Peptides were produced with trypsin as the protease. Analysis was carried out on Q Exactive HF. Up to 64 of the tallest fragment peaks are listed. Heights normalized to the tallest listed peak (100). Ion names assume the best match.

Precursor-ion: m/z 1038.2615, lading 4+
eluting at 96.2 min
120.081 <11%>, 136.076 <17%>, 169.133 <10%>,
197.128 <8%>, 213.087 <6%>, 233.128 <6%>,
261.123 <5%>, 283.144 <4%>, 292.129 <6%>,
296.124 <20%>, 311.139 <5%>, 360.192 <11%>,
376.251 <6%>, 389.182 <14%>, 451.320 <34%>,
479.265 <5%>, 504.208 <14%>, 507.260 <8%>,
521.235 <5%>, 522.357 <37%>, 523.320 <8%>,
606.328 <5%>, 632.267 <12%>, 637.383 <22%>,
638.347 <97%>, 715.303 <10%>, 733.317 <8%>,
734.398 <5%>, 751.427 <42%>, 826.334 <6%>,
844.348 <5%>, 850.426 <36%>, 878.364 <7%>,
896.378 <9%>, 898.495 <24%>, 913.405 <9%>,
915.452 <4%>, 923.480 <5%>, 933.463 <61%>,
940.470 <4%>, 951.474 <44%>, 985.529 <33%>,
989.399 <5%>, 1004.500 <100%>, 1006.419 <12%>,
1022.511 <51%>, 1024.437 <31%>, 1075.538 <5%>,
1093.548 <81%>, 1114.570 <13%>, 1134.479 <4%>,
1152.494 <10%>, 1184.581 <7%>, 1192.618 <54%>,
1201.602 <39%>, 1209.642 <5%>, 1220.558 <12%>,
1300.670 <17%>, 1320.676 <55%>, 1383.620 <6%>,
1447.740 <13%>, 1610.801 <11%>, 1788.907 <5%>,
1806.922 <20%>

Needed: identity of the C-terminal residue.
K (lysine).

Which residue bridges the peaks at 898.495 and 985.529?
They sit 87.034 apart, and that matches serine (S) (residue mass 87.032).

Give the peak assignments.
451.320 [y1] | 522.357 [y2] | 637.383 [y3] | 751.427 [y4] | 898.495 [y5] | 985.529 [y6] | 1114.570 [y7] | 1201.602 [y8] | 1300.670 [y9] | 1447.740 [y10] | 1610.801 [y11] | 1806.922 [y13] | 376.251 [b1] | 523.320 [b2] | 638.347 [b3] | 850.426 [b5] | 951.474 [b6] | 1022.511 [b7] | 1093.548 [b8] | 1192.618 [b9] | 1320.676 [b10] | 734.398 [y4-NH3] | 1184.581 [y8-NH3] | 1788.907 [y13-H2O] | 933.463 [b6-H2O] | 1004.500 [b7-H2O] | 1075.538 [b8-H2O] | 923.480 [a6] | 169.133 [int. PV-CO] | 197.128 [int. PV] | 213.087 [int. DP] | 233.128 [int. PY-CO] | 261.123 [int. PY] | 283.144 [int. YF-CO] | 292.129 [int. YQ] | 311.139 [int. YF] | 360.192 [int. PVY] | 389.182 [int. QPY] | 504.208 [int. PYQD] | 507.260 [int. PVYF] | 521.235 [int. QTYQ] | 606.328 [int. PVYFV] | 632.267 [int. PYQDQ] | 733.317 [int. PYQDQT] | 120.081 [imm F] | 136.076 [imm Y]

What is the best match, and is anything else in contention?
[TMTpro]-AFDPDTAAVQPYQDQTYQPVYFVSESFNDAK[TMTpro]
Est. probability: 0.99

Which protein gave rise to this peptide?
Tyrosine 3-monooxygenase (Th, P04177), residues 412 to 442.